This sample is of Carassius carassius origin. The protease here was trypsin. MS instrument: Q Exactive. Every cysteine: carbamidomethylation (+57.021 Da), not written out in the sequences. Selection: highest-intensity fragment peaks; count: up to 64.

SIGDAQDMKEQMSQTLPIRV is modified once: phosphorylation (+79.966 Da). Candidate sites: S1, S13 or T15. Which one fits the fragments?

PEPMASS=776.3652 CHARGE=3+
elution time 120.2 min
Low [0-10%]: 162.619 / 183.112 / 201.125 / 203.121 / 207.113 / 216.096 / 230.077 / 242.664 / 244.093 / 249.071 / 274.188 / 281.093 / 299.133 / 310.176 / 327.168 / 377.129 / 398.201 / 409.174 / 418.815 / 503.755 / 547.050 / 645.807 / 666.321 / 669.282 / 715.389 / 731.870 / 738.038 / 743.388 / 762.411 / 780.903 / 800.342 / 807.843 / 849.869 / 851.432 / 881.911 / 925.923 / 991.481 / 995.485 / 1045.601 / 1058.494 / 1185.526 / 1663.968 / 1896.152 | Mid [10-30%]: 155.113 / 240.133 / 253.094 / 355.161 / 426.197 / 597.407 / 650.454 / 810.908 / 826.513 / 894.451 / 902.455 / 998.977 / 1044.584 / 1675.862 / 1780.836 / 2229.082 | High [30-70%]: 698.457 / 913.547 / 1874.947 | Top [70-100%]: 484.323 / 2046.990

Supporting ion data: y8 at 913.547, y16 at 1874.947 and y18 at 2046.990. Fit: S1, not S13. Placement on S1 fits y6 at 698.457, y8 at 913.547 and y18 at 2046.990; placement on T15 does not. S1 carries the modification: S(ph)IGDAQDMKEQMSQTLPIRV.

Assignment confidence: confident
Peak identities:
- 183.112: b2-H3PO4
- 216.096: int SQ
- 240.133: b3-H3PO4
- 242.664: y4^2+
- 244.093: int QD
- 253.094: a2
- 274.188: y2
- 281.093: b2
- 355.161: b4-H3PO4
- 426.197: b5-H3PO4
- 484.323: y4
- 597.407: y5
- 669.282: b7-H3PO4
- 698.457: y6
- 715.389: y12^2+
- 780.903: y13^2+
- 826.513: y7
- 902.455: y15^2+
- 913.547: y8
- 995.485: y17^2+
- 1044.584: y9
- 1185.526: b11-H3PO4
- 1675.862: y14
- 1874.947: y16
- 2046.990: y18